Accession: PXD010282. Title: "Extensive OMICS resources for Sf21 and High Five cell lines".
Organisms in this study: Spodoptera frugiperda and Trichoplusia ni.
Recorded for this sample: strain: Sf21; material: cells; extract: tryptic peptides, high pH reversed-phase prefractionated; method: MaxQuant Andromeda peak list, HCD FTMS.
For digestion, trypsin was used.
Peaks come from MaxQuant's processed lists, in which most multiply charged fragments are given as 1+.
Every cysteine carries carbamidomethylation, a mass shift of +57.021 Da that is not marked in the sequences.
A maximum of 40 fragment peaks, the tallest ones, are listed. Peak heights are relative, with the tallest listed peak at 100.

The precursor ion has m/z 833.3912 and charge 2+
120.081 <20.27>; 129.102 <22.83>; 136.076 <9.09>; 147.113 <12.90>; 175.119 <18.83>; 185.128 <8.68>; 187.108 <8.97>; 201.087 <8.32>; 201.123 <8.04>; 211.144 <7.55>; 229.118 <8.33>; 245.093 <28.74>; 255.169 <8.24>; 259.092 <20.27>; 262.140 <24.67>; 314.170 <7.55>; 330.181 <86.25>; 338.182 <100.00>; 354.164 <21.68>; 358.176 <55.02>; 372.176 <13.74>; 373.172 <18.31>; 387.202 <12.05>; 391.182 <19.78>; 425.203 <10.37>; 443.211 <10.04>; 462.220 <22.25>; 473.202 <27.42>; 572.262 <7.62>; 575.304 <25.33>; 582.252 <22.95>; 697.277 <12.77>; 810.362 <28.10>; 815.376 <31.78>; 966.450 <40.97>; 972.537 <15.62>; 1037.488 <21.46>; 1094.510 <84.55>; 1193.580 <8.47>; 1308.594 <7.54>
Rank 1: N(-17.03)FIDVGAGVIDEDYR 75% / anything else 25%
Measured neutral mass: 1664.768 Da
Peaks accounted for:
y1 175.12
y2 338.18
y4 582.25
y5 697.28
y6 810.36
y8 966.45
y9 1037.49
y10 1094.51
y11 1193.58
y12 1308.59
b2 245.09
b3 358.18
b4 473.20
a3 330.18
internal ID-CO 201.12
internal ID 229.12
F immonium 120.08
Y immonium 136.08